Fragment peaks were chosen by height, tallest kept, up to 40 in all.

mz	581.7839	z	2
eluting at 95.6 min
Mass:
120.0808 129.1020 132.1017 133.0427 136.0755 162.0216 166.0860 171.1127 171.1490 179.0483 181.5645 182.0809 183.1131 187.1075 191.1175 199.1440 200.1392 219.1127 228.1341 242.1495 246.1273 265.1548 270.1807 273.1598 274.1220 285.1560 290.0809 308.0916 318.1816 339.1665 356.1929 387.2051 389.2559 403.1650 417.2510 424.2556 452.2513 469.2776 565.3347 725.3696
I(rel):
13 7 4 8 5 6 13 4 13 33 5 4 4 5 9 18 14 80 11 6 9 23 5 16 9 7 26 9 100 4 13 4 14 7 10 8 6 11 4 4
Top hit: NLGALIC(+57.02)IEC(+57.02)
Estimated probability: 0.99
PTMs: carbamidomethylation on C7 and carbamidomethylation on C10 | Elemental formula: C48H83N13O16S2 | Calculated mass: 1161.5522 Da | Mass error: +0.9 ppm | Explained intensity: 30% | Cleavages seen: 6 of 9 | Residues whose order the peaks leave open: N1-L2, I6-I8
Peak identities: immonium C(cam) 133.0427, y1 179.0483, a2 200.1392, b2 228.1341, int(LGA) 242.1495, b3 285.1560, y2-H2O 290.0809, y2 308.0916, b4-NH3 339.1665, b4 356.1929, int(LIC(+57.02)) 387.2051, y3-H2O 403.1650, b5-NH3 452.2513, b5 469.2776, b6-NH3 565.3347, b7-NH3 725.3696

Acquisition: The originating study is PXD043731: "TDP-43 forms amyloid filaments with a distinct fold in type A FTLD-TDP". The sample analysed here came from Homo sapiens. Proteins were cut into peptides with chymotrypsin. Measured on Orbitrap Eclipse (HCD).